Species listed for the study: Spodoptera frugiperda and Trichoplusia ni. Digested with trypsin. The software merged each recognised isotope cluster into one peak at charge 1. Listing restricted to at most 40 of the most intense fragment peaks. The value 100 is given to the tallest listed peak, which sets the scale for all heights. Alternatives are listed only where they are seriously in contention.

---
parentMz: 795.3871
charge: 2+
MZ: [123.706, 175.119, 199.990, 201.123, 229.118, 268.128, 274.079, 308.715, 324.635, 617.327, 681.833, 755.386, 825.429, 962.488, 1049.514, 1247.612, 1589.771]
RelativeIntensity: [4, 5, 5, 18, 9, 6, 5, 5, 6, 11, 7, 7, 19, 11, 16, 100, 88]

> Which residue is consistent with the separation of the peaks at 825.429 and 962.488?
The observed gap, 137.059, agrees with the residue mass of histidine (H), 137.059.

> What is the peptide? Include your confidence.
- DLNPTSHAHLEAER - 0.99

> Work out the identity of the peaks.
175.119 -> y1 +R, 617.327 -> y5, 825.429 -> y7 +AH, 962.488 -> y8 +H, 1049.514 -> y9 +S, 1247.612 -> y11 +PT, 229.118 -> b2 +DL, 201.123 -> a2, 1589.771 -> prec

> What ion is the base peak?
The identity of the m/z 1247.612 peak is y11: the last 11 residues (PTSHAHLEAER), charge 1+.

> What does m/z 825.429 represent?
The m/z 825.429 peak is y7, meaning the last 7 residues (AHLEAER), charge 1+.

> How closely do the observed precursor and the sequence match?
A theoretical m/z of 795.3870 puts the error at +0.2 ppm.